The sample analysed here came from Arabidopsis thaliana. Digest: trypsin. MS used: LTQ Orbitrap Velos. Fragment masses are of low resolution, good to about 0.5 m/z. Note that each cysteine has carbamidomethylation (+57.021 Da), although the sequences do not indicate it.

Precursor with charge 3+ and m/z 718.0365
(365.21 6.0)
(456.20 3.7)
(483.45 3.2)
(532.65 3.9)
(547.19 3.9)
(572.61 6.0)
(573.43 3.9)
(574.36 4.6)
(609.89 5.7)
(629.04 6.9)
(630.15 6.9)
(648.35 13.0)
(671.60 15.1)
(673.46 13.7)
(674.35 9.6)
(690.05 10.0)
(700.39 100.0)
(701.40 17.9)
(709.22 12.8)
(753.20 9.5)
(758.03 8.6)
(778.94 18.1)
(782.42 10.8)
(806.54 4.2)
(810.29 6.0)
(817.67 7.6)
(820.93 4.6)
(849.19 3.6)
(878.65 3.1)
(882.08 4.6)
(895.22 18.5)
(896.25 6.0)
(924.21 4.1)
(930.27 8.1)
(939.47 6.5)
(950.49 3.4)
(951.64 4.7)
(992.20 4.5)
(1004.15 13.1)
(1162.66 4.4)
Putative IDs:
1. FCQVLPVGNELLSCLGAFK | 0.60
Observed mass: 2151.088 Da
Peak identities:
| m/z | ion |
|---|---|
| 365.21 | y3 +AFK |
| 782.42 | y7 |
| 753.20 | y14++ |
| 648.35 | b5 |
| 930.27 | b17++ |